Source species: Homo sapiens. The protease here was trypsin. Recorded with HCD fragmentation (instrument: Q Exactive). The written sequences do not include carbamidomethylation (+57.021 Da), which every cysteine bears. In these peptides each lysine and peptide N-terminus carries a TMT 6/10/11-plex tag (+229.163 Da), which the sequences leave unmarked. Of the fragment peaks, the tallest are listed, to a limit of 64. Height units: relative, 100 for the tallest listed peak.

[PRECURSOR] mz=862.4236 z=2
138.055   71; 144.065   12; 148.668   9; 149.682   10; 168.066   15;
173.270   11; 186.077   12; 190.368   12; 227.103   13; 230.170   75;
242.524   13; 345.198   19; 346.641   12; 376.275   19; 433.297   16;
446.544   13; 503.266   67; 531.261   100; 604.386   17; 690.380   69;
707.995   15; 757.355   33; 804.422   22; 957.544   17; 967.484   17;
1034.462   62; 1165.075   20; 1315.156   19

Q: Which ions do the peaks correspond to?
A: 376.275 = y1, 433.297 = y2, 690.380 = y4, 804.422 = y5, 967.484 = y6, 345.198 = b1, 531.261 = b3, 757.355 = b5, 1034.462 = b7, 503.266 = a3, 227.103 = int EP, 230.170 = cleaved tag

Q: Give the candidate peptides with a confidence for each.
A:
1. DGEPEYNPCGK (almost certain, 99%)

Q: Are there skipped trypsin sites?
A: Zero.